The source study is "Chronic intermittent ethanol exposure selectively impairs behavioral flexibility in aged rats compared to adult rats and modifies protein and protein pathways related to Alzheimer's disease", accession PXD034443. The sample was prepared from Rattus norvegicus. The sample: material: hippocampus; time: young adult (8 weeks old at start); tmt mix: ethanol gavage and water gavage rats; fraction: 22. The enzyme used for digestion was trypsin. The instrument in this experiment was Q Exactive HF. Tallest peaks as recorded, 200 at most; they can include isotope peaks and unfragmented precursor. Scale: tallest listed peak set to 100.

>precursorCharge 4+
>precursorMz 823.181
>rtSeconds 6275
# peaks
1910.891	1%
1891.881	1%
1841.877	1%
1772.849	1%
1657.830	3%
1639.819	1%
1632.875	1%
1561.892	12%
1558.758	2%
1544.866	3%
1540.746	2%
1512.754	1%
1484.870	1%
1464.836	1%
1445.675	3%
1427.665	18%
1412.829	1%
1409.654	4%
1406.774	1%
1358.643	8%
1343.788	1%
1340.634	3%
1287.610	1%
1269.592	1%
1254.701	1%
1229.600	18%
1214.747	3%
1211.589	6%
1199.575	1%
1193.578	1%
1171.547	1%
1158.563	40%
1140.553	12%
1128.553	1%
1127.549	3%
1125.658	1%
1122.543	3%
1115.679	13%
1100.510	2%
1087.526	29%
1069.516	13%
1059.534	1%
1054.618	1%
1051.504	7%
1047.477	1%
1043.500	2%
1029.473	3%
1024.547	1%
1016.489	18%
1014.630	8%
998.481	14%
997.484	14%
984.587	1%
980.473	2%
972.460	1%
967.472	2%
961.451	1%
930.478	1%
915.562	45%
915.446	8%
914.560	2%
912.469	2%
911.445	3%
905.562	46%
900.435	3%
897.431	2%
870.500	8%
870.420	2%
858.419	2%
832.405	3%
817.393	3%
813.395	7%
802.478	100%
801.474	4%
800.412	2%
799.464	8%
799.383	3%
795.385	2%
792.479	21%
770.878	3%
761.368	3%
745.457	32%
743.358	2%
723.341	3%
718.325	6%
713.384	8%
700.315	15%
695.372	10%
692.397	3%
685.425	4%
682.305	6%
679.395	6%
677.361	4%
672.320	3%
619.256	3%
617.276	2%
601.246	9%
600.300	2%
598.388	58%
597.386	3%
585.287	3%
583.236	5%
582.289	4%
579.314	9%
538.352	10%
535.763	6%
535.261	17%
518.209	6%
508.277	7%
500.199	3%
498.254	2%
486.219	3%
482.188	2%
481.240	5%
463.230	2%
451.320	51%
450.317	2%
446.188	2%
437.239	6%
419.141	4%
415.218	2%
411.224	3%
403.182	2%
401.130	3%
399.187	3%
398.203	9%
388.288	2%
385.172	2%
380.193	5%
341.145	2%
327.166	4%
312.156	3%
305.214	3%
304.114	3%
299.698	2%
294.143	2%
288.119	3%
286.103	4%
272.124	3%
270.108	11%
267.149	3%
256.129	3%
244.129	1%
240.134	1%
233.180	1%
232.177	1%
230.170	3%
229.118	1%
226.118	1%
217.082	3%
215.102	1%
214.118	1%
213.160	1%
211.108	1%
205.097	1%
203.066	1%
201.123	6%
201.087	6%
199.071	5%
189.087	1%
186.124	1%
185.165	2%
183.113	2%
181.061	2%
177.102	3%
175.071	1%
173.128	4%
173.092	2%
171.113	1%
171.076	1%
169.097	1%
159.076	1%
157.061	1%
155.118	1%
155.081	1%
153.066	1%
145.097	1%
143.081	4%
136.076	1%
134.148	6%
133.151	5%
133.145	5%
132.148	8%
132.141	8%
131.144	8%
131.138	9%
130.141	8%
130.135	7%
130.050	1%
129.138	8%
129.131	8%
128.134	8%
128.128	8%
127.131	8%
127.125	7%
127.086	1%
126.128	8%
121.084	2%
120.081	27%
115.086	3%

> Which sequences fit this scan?
TGPAATTLSDTAAAESLVDSSEVTVIGFFK[TMTpro] 99%

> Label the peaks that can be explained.
802.478	y4
598.388	y2
451.320	y1
915.562	y5
1158.563	b13
745.457	y3
1087.526	b12
120.081	F immonium
1016.489	b11
1427.665	b16-H2O
1229.600	b14
1069.516	b12-H2O
1115.679	y7
1140.553	b13-H2O
270.108	int. DTA-H2O
695.372	b8-H2O
131.138	reporter
398.203	b5
915.446	b10
1014.630	y6
131.144	reporter
713.384	b8
130.141	reporter
128.134	reporter
127.131	reporter
132.148	reporter
129.131	reporter
129.138	reporter
126.128	reporter
132.141	reporter
128.128	reporter
1358.643	b15
130.135	reporter
127.125	reporter
1211.589	b14-H2O
201.087	int. AE
134.148	reporter
201.123	int. LS
133.145	reporter
133.151	reporter
199.071	int. DT-H2O
380.193	b5-H2O
481.240	b6-H2O
173.128	int. LS-CO
327.166	b4
419.141	int. DSSE
582.289	b7-H2O
143.081	int. AA
286.103	int. SDT-H2O
177.102	int. GF-CO
217.082	int. DT
1214.747	y8
256.129	b3
1340.634	b15-H2O
1657.830	b18
305.214	whole tag
115.086	int. AA-CO
288.119	int. DTA
272.124	int. AAE
304.114	int. SDT
1445.675	b16
800.412	b9
299.698	y2(2+)
897.431	b10-H2O
403.182	int. SSEV
185.165	int. LV-CO
600.300	b7
415.218	int. SLVD
183.113	int. LS-H2O
121.084	F immonium 13C
1558.758	b17
1540.746	b17-H2O
173.092	int. AT
203.066	int. SD
240.134	int. PAA
171.113	int. IG
1059.534	a12
169.097	int. PA
213.160	int. LV
1639.819	b18-H2O
226.118	int. GPA
215.102	int. VD
189.087	int. DT-CO
155.081	int. GP
205.097	int. GF
159.076	b2
229.118	int. EV
1343.788	y9
1841.877	b20-H2O
244.129	int. AAT
211.108	int. EV-H2O
175.071	int. SS
1632.875	y12
157.061	int. SS-H2O
127.086	int. GP-CO
145.097	int. AT-CO
1772.849	b19
214.118	int. AAA